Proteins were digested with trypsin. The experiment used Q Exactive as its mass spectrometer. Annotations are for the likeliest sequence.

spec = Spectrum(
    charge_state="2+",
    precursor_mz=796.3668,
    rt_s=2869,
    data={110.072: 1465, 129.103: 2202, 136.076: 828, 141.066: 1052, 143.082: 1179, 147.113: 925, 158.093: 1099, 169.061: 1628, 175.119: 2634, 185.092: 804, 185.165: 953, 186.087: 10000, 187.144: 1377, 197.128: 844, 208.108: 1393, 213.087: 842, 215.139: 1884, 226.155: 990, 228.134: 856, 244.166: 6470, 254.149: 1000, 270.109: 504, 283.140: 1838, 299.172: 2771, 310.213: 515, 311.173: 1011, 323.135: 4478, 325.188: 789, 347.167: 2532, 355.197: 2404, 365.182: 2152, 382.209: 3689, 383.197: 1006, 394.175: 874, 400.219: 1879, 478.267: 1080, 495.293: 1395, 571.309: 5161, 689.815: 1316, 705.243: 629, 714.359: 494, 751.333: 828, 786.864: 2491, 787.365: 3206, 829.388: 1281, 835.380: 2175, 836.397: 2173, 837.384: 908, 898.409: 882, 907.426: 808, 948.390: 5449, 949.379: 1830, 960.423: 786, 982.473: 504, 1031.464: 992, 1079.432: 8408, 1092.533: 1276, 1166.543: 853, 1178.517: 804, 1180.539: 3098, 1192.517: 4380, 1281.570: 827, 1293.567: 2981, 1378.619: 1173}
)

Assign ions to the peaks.
y1 +K	147.113
y2 +P	244.166
y5 +PTE	571.309
y8 +C(+57.02)GC(+57.02)	948.390
y9 +M	1079.432
y10 +L	1192.517
y11 +T	1293.567
b2 +AN	186.087
b3 +L	299.172
b4 +T	400.219
y1-18	129.103
y2-18	226.155
y3-18	355.197
b2-17	169.061
b4-18	382.209
b4-17	383.197
b5-18	495.293
a2	158.093
precursor-18^2	787.365
internal-LT-28	187.144
internal-LT-18	197.128
internal-LT	215.139
internal-NL	228.134

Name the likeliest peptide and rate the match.
ANLTLMC(+57.02)GC(+57.02)PTEPK (prob. 99%)

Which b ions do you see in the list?
b2, b3 and b4.